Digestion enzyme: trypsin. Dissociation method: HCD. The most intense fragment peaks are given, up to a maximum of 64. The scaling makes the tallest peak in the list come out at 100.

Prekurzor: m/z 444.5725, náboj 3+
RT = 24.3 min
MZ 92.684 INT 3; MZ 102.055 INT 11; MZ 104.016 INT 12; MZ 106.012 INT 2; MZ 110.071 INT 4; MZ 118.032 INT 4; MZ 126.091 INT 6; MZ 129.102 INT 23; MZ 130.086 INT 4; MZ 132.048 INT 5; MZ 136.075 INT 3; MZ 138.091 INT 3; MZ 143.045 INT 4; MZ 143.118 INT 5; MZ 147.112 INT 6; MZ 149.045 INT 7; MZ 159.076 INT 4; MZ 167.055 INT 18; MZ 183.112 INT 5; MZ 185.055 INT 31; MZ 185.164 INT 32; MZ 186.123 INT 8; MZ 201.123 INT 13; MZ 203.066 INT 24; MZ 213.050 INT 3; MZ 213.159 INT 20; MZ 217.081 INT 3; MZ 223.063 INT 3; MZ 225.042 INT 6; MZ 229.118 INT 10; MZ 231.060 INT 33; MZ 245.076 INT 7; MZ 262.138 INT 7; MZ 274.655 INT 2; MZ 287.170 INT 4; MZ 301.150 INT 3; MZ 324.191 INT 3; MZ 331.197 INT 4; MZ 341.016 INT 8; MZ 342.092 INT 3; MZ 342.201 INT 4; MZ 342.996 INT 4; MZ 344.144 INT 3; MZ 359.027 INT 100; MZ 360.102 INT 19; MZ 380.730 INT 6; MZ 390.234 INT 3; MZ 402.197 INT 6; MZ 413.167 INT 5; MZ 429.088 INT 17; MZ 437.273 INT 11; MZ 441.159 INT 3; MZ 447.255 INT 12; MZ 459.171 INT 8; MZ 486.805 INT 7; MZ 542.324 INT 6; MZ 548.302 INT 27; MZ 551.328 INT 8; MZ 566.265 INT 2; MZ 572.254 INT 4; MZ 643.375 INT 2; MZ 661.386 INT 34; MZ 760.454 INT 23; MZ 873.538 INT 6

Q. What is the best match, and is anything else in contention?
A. DDEVIVLTGKDK 99%

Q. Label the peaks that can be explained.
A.
102.055  Imm-E
129.102  y1-H2O
130.086  y1-NH3
147.112  y1
203.066  a2
213.050  b2-H2O
231.060  b2
262.138  y2
274.655  y5++
287.170  int. TGK
301.150  int. GKD
324.191  int. EVI-H2O
331.197  y6++
342.092  b3-H2O
342.201  int. EVI
344.144  int. DEV
360.102  b3
380.730  y7++
390.234  y3
402.197  int. TGKD
437.273  y8++
441.159  b4-H2O
447.255  y4
459.171  b4
486.805  y9++
542.324  y10-H2O++
548.302  y5
551.328  y10++
572.254  b5
643.375  y6-H2O
661.386  y6
760.454  y7
873.538  y8

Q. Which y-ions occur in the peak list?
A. y1, y2, y3, y4, y5, y6, y7, y8, y9 and y10.

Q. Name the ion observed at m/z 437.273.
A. It is y8++ at m/z 437.273: the last 8 residues (IVLTGKDK), charge 2+.